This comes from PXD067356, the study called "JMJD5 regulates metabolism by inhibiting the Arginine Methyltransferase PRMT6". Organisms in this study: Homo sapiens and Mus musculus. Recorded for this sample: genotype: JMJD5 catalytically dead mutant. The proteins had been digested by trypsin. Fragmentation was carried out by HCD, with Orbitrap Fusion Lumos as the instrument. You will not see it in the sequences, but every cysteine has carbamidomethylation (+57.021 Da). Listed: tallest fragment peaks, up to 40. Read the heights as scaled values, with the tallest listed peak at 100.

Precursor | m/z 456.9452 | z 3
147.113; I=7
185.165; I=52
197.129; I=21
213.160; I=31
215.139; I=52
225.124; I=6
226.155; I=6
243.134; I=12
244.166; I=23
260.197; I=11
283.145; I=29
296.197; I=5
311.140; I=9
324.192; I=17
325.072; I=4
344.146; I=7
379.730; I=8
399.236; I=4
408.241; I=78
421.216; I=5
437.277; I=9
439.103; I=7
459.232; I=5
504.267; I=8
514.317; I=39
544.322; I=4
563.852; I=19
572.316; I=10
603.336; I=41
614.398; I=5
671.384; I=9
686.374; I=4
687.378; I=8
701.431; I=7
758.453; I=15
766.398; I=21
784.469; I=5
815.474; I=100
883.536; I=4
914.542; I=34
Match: EIVLVGGSTRIPK
ID confidence: 99%
Mods: none
Precursor mass error: +0.1 ppm
Neutral mass: 1367.814 Da
Order not fixed by the main ion series: E1-I2, T9-I11
Assignments:
147.113; I=7 [y1]
185.165; I=52 [int IV-CO]
197.129; I=21 [n/a]
213.160; I=31 [int IV]
215.139; I=52 [a2]
225.124; I=6 [b2-H2O]
226.155; I=6 [y2-H2O]
243.134; I=12 [b2]
244.166; I=23 [y2]
260.197; I=11 [n/a]
283.145; I=29 [n/a]
296.197; I=5 [n/a]
311.140; I=9 [n/a]
324.192; I=17 [b3-H2O]
325.072; I=4 [n/a]
344.146; I=7 [n/a]
379.730; I=8 [y7++]
399.236; I=4 [y8-H2O++]
408.241; I=78 [y8++]
421.216; I=5 [n/a]
437.277; I=9 [b4-H2O]
439.103; I=7 [n/a]
459.232; I=5 [n/a]
504.267; I=8 [n/a]
514.317; I=39 [y10++]
544.322; I=4 [n/a]
563.852; I=19 [y11++]
572.316; I=10 [n/a]
603.336; I=41 [n/a]
614.398; I=5 [y5]
671.384; I=9 [n/a]
686.374; I=4 [n/a]
687.378; I=8 [n/a]
701.431; I=7 [y6]
758.453; I=15 [y7]
766.398; I=21 [n/a]
784.469; I=5 [n/a]
815.474; I=100 [y8]
883.536; I=4 [n/a]
914.542; I=34 [y9]